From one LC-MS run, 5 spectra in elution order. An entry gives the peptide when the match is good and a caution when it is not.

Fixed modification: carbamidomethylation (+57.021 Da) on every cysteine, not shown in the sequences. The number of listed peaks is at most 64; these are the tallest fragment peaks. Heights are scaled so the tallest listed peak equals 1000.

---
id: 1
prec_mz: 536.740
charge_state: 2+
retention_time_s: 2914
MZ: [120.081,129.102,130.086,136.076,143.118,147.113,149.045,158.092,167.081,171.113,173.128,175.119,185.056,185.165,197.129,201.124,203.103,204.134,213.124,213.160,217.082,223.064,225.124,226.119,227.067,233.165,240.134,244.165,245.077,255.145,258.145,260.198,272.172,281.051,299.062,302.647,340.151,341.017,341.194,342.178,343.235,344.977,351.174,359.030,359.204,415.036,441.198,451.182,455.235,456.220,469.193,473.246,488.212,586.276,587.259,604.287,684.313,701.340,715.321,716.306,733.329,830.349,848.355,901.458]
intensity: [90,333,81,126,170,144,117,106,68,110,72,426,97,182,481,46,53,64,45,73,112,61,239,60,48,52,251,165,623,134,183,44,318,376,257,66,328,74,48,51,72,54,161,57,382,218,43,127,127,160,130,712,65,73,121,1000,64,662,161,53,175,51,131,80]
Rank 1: (pyro)-QLDEMNSPR
How sure: secure
Alternative assignments: none found
Mods: cyclisation to pyroglutamate on the N-terminus | Organism: Homo sapiens | Precursor neutral mass: 1071.465 Da
Peak annotations: y1-NH3 at 158.092; y1 at 175.119; a2 at 197.129; internal DE-CO at 217.082; b2 at 225.124; internal DE-H2O at 227.067; internal DE at 245.077; y2-NH3 at 255.145; y2 at 272.172; y5++ at 302.647; b3 at 340.151; y3-H2O at 341.194; y3-NH3 at 342.178; y3 at 359.204; a4 at 441.198; b4-H2O at 451.182; y4-H2O at 455.235; y4-NH3 at 456.220; b4 at 469.193; y4 at 473.246; y5-H2O at 586.276; y5-NH3 at 587.259; y5 at 604.287; y6-H2O at 715.321; y6-NH3 at 716.306; y6 at 733.329; y7-H2O at 830.349; y7 at 848.355

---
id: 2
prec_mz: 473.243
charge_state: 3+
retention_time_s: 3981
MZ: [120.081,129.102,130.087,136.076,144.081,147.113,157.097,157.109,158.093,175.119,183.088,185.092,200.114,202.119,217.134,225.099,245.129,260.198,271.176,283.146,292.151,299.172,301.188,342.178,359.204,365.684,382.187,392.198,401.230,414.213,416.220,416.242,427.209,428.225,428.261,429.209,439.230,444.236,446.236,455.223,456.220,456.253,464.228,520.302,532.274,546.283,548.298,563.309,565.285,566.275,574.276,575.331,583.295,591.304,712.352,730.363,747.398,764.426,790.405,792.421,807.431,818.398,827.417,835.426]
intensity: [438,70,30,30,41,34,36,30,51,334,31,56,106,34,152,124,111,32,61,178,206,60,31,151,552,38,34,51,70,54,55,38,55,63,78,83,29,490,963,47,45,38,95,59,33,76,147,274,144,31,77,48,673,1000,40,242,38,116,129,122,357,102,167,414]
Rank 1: (carb)-RPFFPFHSPSR
How sure: secure
Alternative assignments: none found
Mods: carbamylation on the N-terminus | Organism: Homo sapiens | Precursor neutral mass: 1416.707 Da
Peak annotations: imm. F at 120.081; internal SP-CO at 157.097; y1-H2O at 157.109; y1-NH3 at 158.093; y1 at 175.119; internal SP at 185.092; b1 at 200.114; internal PF-CO at 217.134; internal HS at 225.099; internal PF at 245.129; y5-H2O++ at 283.146; y5++ at 292.151; y3-NH3 at 342.178; y3 at 359.204; y6++ at 365.684; internal PFH at 382.187; internal PFF at 392.198; y7++ at 414.213; a3 at 416.242; b3-NH3 at 427.209; y4-H2O at 428.225; y4-NH3 at 429.209; b3 at 444.236; y4 at 446.236; a4 at 563.309; y5-H2O at 565.285; internal PFHSP at 566.275; b4-NH3 at 574.276; y5 at 583.295; b4 at 591.304; y6-H2O at 712.352; y6 at 730.363; a6 at 807.431; b6-NH3 at 818.398; y7 at 827.417; b6 at 835.426

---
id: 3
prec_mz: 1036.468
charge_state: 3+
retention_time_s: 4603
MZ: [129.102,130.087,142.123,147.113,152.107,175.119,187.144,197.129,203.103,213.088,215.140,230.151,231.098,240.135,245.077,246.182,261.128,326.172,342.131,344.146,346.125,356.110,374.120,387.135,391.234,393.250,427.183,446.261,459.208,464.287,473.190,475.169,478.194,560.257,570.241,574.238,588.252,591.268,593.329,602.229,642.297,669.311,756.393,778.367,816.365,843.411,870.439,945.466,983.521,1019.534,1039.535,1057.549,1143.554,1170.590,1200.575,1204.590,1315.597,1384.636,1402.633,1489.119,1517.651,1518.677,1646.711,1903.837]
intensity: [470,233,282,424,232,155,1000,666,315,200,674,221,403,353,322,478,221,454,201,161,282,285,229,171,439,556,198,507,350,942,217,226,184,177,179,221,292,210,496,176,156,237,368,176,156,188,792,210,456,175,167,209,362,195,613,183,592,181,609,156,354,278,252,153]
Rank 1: MKEEEVEALM(ox)AGQEDSNGCINYEAFVK
How sure: uncertain
Alternative assignments: M(ox)KEEEVEALMAGQEDSNGCINYEAFVK, outside chance
Too few site-determining ions to place the modification firmly.
Organism: Homo sapiens | Precursor neutral mass: 3106.382 Da
Peak annotations (top candidate): y1-H2O at 129.102; y1-NH3 at 130.087; y1 at 147.113; y3++ at 197.129; y2 at 246.182; y3 at 393.250; y4 at 464.287; internal NYEA at 478.194; y5 at 593.329; y6 at 756.393; y7 at 870.439; y8 at 983.521; y9 at 1143.554; y10 at 1200.575

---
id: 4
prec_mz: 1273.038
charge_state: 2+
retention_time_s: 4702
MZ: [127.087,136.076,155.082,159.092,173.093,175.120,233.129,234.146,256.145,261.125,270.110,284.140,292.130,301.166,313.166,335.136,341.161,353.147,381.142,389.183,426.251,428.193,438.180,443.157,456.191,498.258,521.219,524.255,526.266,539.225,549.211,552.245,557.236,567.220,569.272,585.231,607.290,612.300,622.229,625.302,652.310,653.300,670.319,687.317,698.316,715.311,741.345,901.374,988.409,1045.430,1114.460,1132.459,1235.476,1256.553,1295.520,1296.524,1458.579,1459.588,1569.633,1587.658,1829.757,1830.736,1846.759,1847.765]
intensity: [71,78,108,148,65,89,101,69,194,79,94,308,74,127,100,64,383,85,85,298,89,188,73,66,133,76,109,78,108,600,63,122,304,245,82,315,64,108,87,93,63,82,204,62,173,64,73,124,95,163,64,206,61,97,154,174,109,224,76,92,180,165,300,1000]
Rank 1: EDGPWIPYQYYSGSCENTYSK with an M+1 precursor
How sure: probable
Alternative assignments: none found
Mods: only the fixed ones | Organism: Homo sapiens | Precursor neutral mass: 2544.061 Da (M+1 peak)
Peak annotations: imm. Y at 136.076; imm. W at 159.092; y2 at 234.146; internal DGP at 270.110; internal GPW at 341.161; b4-H2O at 381.142; internal PYQ at 389.183; internal DGPW at 456.191; y4 at 498.258; internal PYQY at 552.245; a5 at 557.236; b5-H2O at 567.220; b5 at 585.231; y5 at 612.300; a6 at 670.319; b6 at 698.316; internal PYQYY at 715.311; y6 at 741.345; y7 at 901.374; y8 at 988.409; y9 at 1045.430; y10-H2O at 1114.460; y10 at 1132.459; y11 at 1295.520; y11 13C at 1296.524; y12 at 1458.579; y12 13C at 1459.588; y13-NH3 at 1569.633; y15 at 1846.759; y15 13C at 1847.765

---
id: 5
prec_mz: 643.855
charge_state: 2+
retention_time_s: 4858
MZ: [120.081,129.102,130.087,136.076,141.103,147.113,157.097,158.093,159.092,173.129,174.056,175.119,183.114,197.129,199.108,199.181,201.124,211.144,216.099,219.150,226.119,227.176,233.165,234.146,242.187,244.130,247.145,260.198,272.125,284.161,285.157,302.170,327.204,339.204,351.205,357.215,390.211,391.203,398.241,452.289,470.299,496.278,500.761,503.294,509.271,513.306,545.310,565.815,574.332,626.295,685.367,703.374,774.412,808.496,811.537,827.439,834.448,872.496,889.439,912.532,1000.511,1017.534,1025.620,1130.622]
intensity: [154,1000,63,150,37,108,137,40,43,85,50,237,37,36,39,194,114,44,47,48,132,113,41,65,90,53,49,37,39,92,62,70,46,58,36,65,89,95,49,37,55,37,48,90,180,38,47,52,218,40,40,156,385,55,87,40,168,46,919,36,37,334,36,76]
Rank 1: (carb)-LLKDAEALSQR
How sure: secure
Alternative assignments: none found
Mods: carbamylation on the N-terminus | Organism: Homo sapiens | Precursor neutral mass: 1285.695 Da
Peak annotations: a1 at 129.102; b1 at 157.097; y1-NH3 at 158.093; internal LS-CO at 173.129; y1 at 175.119; internal LS-H2O at 183.114; internal LS at 201.124; internal SQ at 216.099; a2 at 242.187; internal KD at 244.130; internal AEA at 272.125; b5-NH3++ at 284.161; internal LKD at 357.215; y3 at 390.211; b4-NH3 at 496.278; y9-NH3++ at 500.761; y4 at 503.294; y9++ at 509.271; b4 at 513.306; y10++ at 565.815; y5 at 574.332; y6-H2O at 685.367; y6 at 703.374; y7 at 774.412; y8 at 889.439; y9-NH3 at 1000.511; y9 at 1017.534; y10 at 1130.622

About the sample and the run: Source species: Homo sapiens. Digestion enzyme: trypsin. Method used for fragmentation: HCD.